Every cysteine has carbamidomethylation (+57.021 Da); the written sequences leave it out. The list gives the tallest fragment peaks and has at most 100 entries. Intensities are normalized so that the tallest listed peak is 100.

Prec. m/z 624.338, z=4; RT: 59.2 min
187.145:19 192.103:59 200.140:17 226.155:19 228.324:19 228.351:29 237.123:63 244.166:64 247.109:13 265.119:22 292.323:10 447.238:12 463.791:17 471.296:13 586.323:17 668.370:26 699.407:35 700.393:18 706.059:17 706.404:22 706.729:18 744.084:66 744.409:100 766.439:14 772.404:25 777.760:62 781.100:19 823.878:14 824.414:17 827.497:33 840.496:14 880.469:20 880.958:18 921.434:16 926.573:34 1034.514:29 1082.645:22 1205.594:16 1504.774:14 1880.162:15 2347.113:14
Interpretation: YTNLTLRDYSGQGVVKLDVQPK 99%
Monoisotopic mass: 2493.3227 Da | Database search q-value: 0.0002 | From protein: WD repeat-containing protein 1 (Wdr1, O88342) | Position in protein: 390-411 | Protein's organism: Mus musculus | Order not shown by the fragments: T5-Q12, G13-V14, V19-Q20, P21-K22
Peak labels: 244.17 -> y2, 471.30 -> y4, 586.32 -> y5, 699.41 -> y6, 827.50 -> y7, 926.57 -> y8, 463.79 -> y8++, 1082.65 -> y10, 668.37 -> y18+++, 706.06 -> y19+++, 744.08 -> y20+++, 777.76 -> y21+++, 265.12 -> b2, 226.16 -> y2-H2O, 247.11 -> b2-H2O, 237.12 -> a2

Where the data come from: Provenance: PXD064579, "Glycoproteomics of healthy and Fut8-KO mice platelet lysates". organism=Mus musculus. The sample: material: platelet lysate; extract: HILIC glycopeptide enrichment of tryptic peptides. Enzymatic digestion was performed using trypsin. The spectra come from Orbitrap Exploris 480, and fragmentation was by HCD.